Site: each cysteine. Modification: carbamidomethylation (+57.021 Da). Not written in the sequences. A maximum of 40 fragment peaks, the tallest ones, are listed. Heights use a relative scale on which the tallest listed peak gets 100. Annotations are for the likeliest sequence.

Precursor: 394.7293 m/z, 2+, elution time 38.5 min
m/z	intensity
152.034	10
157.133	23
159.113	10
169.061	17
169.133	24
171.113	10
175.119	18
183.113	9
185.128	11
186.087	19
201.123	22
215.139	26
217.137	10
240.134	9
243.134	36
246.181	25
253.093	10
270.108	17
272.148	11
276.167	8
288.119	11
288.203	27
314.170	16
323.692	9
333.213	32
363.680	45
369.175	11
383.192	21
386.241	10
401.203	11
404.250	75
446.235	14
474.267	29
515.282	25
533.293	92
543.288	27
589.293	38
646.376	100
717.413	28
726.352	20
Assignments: y2 at 246.18, y3 at 333.21, y4 at 404.25, y5 at 533.29, y6 at 646.38, y6(2+) at 323.69, y7 at 717.41, y4-H2O at 386.24, y5-H2O at 515.28, int. AL-CO at 157.13, int. AL at 185.13, int. LE-CO at 215.14, int. LE at 243.13, int. EAS-H2O at 270.11, int. EAS at 288.12, int. ALE at 314.17, int. LEAS at 401.20
Proposed peptides:
#1 AALEASVK, probability 0.99
Mods: none
Formula: C34H61N9O12
Calculated mass: 787.4440 Da
Mass error: +0.1 ppm
Backbone bonds with an ion: 6 of 7
Protein match: Enoyl-[acyl-carrier-protein] reductase [NADH] (fabI-2, Q5LRI6)
Residues: 165-172
Taxon: Ruegeria pomeroyi
Neutral mass: 787.444 Da
Residues the ladder does not order: V7-K8

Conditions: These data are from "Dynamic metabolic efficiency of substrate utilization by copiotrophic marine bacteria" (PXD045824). Species listed for the study: Alteromonas macleodii and Ruegeria pomeroyi DSS-3. Sample conditions: strain: DSS-3; material: cells; medium: glucose + acetate. Proteins were digested with trypsin. Run on Orbitrap Fusion.